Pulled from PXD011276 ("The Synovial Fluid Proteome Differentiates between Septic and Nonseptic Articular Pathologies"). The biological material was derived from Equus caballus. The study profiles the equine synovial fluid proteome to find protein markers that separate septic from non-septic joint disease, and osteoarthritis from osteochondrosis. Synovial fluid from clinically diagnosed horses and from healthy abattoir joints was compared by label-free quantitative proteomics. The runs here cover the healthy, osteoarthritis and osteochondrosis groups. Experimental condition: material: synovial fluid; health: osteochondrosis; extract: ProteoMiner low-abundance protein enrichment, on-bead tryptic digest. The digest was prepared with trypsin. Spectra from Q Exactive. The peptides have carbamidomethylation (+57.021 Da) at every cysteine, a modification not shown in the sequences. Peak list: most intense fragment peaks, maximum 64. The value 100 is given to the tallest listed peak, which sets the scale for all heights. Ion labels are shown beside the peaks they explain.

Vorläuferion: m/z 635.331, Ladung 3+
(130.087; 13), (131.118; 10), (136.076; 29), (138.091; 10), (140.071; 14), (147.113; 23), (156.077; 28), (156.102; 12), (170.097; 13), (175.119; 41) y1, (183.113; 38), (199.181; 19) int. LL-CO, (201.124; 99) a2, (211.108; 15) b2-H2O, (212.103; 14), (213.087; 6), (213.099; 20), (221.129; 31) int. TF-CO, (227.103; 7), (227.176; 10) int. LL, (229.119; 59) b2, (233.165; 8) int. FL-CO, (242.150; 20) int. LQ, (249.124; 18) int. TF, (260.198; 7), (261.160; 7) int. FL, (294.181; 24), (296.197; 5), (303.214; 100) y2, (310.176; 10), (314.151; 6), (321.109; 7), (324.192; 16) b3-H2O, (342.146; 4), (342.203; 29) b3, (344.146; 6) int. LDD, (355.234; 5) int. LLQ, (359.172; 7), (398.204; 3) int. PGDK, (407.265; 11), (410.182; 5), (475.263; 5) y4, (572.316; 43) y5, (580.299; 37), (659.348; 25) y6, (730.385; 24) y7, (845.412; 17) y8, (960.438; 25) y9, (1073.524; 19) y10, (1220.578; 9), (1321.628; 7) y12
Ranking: {"EVLLQTFLDDASPGDKR": 0.99}
Modified residues: none
Matched intensity: 64%
Backbone bonds with an ion: 12 of 16
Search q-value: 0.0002
Order not fixed by the main ion series: E1-V2, L4-Q5, T6-F7, G14-D15